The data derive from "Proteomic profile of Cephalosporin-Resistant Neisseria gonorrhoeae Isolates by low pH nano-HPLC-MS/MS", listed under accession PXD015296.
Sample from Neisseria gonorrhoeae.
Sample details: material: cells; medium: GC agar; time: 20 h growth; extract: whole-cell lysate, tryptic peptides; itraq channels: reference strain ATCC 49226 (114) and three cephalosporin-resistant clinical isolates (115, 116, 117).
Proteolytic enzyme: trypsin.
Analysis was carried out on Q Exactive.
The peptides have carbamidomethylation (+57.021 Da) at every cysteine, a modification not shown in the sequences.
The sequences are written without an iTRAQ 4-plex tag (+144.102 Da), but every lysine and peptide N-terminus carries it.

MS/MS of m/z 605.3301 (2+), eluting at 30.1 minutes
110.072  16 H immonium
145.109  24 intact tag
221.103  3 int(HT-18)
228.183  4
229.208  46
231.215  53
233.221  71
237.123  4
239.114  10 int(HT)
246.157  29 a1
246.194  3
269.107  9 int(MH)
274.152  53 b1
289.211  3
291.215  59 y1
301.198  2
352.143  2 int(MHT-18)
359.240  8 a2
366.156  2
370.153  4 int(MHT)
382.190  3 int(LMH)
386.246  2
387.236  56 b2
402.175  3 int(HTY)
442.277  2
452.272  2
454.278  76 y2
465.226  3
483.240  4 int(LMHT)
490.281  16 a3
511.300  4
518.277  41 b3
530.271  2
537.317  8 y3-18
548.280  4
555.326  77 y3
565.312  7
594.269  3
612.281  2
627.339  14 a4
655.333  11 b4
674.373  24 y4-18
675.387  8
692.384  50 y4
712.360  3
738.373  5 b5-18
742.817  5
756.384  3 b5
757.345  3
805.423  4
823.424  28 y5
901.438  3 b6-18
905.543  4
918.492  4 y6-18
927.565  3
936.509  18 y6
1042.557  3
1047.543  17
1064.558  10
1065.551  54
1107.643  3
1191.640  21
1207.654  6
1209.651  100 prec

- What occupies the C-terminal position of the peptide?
  Lysine (K).

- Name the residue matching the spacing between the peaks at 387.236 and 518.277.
  Subtraction gives 131.041, which matches the residue mass of methionine (M) (131.040).

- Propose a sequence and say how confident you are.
  ELMHTYK - near certain

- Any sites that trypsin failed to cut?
  No missed cleavages.

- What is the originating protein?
  Inosine-5'-monophosphate dehydrogenase (guaB, Q5F8H4), residues 173 to 179.

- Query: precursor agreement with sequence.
  Error in ppm: -0.9 (calculated m/z 605.3306).